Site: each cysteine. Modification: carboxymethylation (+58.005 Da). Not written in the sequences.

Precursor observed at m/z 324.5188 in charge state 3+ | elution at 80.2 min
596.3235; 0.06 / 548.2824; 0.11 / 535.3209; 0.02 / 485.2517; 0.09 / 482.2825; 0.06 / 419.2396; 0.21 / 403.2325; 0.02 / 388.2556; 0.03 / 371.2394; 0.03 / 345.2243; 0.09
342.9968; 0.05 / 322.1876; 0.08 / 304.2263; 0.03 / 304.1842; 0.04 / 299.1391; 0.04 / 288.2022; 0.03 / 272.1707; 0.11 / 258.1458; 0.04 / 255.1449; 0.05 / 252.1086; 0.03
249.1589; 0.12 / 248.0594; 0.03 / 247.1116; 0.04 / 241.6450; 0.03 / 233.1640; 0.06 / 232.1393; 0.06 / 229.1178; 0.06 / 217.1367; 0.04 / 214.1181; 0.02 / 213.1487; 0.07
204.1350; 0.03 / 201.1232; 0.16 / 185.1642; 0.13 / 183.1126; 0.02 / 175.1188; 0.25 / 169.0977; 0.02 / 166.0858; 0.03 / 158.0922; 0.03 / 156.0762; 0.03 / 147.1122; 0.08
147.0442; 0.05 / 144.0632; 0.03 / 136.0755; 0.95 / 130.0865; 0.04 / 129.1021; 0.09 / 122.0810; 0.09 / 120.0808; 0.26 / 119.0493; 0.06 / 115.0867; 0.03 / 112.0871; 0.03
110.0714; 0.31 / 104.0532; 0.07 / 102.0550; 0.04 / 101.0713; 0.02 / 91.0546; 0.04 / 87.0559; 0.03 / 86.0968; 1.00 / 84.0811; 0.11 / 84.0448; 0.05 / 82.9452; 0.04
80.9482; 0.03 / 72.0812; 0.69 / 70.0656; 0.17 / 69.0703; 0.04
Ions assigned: y1 +R at 175.1188, y2 +G at 232.1393, y3 +L at 345.2243, y4 +H at 482.2825, y4^2+ at 241.6450, y5 +N at 596.3235, y1-17 at 158.0922, a2 at 249.1589, VN internal at 214.1181, NH internal at 252.1086, immonium V at 72.0812, immonium L/I at 86.0968, immonium N at 87.0559, immonium H at 110.0714, immonium R-17 at 112.0871, immonium Y at 136.0755
Top candidate: YIVNHLGR
Match confidence: 0.99
Modified residues: none; Formula: C44H70N14O11; Calculated mass: 970.5348 Da; Cleavages seen: 5 of 7; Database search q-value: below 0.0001; Protein: NADH dehydrogenase [ubiquinone] 1 alpha subcomplex subunit 9, mitochondrial (NDUFA9, F7B597); Protein positions: 68-75; Taxon: Callithrix jacchus; Order not fixed by the main ion series: Y1-V3

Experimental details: Species in the dataset: Callithrix jacchus and Mus musculus. The sample: health: normal; time: adult; extract: postsynaptic density fraction. The sample was digested using trypsin. Acquired on Q Exactive HF-X with HCD.